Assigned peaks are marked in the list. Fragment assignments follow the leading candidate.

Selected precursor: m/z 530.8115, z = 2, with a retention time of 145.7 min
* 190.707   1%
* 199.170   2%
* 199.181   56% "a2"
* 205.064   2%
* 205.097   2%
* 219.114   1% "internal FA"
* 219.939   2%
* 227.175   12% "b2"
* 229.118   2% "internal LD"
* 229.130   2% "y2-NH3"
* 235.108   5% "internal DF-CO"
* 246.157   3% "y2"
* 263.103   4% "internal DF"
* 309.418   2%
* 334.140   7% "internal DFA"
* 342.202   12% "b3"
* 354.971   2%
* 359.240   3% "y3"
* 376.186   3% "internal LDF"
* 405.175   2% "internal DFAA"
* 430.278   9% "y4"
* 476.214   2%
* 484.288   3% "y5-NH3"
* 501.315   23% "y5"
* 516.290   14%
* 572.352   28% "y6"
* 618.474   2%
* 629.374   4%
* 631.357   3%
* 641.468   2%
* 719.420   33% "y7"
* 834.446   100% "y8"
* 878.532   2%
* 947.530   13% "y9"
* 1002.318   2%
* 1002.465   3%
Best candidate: LLDFAAALAR (prob. 0.99)
PTMs: none
Formula: C49H81N13O13
Calculated monoisotopic mass: 1059.6077 Da
Intensity explained: 88%
Backbone bonds with an ion: 8 of 9
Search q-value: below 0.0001
Protein's organism: Chlorobaculum tepidum
Precursor neutral mass: 1059.608 Da

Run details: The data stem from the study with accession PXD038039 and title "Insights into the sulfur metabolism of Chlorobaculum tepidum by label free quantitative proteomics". Derived from Chlorobaculum tepidum TLS. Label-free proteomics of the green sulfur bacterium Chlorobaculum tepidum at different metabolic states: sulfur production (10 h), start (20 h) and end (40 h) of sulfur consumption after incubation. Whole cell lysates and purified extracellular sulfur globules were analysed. Recorded for this sample: material: whole cell lysate; time: 40 hours post incubation. Digestion of the proteins employed trypsin. Fragmentation was done with HCD.